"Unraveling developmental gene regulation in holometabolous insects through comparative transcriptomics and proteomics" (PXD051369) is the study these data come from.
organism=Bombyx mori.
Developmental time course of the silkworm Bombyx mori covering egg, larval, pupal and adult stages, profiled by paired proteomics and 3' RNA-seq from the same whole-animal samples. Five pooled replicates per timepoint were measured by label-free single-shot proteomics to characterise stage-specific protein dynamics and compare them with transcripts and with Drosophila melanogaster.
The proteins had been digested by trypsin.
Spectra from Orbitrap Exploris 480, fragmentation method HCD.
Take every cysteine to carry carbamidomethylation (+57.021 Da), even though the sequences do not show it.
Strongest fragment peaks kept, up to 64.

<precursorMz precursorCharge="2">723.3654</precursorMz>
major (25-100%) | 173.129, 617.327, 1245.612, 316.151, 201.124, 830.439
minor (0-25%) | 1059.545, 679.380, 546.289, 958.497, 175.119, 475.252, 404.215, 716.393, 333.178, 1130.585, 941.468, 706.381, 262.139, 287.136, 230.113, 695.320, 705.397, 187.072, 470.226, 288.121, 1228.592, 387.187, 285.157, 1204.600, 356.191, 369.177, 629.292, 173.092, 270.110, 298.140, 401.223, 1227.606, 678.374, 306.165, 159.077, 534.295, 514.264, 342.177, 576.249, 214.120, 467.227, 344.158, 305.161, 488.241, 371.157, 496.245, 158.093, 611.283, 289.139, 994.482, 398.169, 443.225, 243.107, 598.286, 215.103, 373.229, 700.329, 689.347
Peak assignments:
- 262.139: y2
- 333.178: y3
- 404.215: y4
- 475.252: y5
- 546.289: y6
- 617.327: y7
- 716.393: y8
- 830.439: y9
- 958.497: y10
- 1059.545: y11
- 1130.585: y12
- 1245.612: y13
- 201.124: b2
- 316.151: b3
- 387.187: b4
- 488.241: b5
- 941.468: y10-NH3
- 1227.606: y13-H2O
- 1228.592: y13-NH3
- 298.140: b3-H2O
- 369.177: b4-H2O
- 470.226: b5-H2O
- 598.286: b6-H2O
- 173.129: a2
- 159.077: internal-DA-CO
- 173.092: internal-AT
- 187.072: internal-DA
- 214.120: internal-NV
- 215.103: internal-VD
- 230.113: internal-TQ
- 270.110: internal-DAT-H2O
- 285.157: internal-NVA
- 288.121: internal-DAT
- 342.177: internal-QNV
- 344.158: internal-TQN
- 356.191: internal-NVAA
- 443.225: internal-TQNV
Leading candidate: TVDATQNVAAAAADK (0.99)
PTMs: none
Formula: C59H100N18O24
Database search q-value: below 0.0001
Observed mass: 1444.716 Da
Order not fixed by the main ion series: T1-V2, D14-K15